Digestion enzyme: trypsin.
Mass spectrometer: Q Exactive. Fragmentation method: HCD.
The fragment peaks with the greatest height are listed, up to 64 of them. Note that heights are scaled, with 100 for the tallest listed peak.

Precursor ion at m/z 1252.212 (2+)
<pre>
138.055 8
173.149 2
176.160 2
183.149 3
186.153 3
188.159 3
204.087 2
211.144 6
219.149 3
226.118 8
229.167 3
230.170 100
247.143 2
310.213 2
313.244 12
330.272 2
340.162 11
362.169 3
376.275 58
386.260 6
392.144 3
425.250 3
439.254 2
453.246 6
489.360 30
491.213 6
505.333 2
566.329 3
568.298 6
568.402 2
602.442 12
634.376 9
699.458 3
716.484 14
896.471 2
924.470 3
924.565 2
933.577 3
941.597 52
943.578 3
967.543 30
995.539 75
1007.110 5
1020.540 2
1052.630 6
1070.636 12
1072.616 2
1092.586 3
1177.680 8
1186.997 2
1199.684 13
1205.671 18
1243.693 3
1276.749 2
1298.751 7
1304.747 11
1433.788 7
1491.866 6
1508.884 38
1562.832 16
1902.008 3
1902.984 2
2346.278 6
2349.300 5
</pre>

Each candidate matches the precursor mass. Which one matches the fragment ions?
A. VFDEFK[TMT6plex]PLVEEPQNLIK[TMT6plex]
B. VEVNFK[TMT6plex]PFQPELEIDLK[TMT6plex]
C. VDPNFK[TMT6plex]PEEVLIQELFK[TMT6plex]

Answer: A
Count the b and y ions that match: 20 for A, 2 for B and 1 for C.

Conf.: 0.99
Assignments:
183.149  int PL-CO
211.144  int PL
219.149  a2+
226.118  int PQ
230.170  whole tag
247.143  b2+
310.213  int PLV
340.162  int PQN
362.169  b3+
376.275  y1+
392.144  int FDE
439.254  int PLVE
453.246  int PQNL
489.360  y2+
491.213  b4+
505.333  int FK[TMT6plex]
566.329  int PQNLI
568.298  int PLVEE
568.402  int K[TMT6plex]PL
602.442  y3+
634.376  int EFK[TMT6plex]
699.458  y4-NH3+
716.484  y4+
924.565  y6-NH3+
933.577  y12++
941.597  y6+
967.543  a6+
995.539  b6+
1007.110  y13++
1052.630  y7-H2O+
1070.636  y7+
1092.586  b7+
1177.680  a8+
1199.684  y8+
1205.671  b8+
1243.693  precursor-NH3++
1276.749  a9+
1298.751  y9+
1304.747  b9+
1433.788  b10+
1491.866  y11-NH3+
1508.884  y11+
1562.832  b11+